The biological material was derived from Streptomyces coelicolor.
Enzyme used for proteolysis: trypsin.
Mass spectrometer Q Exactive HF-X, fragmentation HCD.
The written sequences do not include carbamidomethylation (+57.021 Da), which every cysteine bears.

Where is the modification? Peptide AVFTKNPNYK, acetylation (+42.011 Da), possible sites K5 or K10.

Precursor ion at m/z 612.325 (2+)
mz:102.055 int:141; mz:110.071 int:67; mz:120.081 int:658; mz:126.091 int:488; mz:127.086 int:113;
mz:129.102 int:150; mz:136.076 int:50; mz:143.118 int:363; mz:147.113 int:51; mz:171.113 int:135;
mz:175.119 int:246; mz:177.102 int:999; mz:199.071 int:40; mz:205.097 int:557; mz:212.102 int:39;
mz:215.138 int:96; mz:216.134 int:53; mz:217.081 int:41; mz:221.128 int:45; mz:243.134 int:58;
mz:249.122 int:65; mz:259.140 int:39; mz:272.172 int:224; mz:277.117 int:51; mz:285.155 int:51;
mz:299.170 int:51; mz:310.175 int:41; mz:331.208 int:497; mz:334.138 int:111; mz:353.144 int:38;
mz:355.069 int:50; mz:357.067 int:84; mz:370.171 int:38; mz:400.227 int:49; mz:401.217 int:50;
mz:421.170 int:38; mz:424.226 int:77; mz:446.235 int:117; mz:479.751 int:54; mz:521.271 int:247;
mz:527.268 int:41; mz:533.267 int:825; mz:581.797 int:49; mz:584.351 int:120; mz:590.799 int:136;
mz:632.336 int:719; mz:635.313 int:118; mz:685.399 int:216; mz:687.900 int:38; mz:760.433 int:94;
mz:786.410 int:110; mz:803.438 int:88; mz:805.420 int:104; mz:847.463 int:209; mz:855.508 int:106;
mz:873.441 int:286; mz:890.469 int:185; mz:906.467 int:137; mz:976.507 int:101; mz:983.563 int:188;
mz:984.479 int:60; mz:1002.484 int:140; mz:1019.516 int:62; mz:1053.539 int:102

Localized to K5: AVFTK[+42.0106]NPNYK. For y1+ at 147.113, y4+ at 521.271 and y5+ at 635.313, K5 gives a match and placement on K10 gives none.

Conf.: near certain
Explained peaks: y1+ +K = 147.11; y2+ +Y = 310.18; y4+ +PN = 521.27; y5+ +N = 635.31; y6+ +K[+42.0106] = 805.42; y7+ +T = 906.47; y8+ +F = 1053.54; y8++ = 527.27; b2+ +AV = 171.11; y1-H2O+ = 129.10; b4-H2O+ = 401.22; a2+ = 143.12; internal FTK[+42.0106]N = 533.27; imm(F) = 120.08; imm(K(ac)-NH3) = 126.09; imm(Y) = 136.08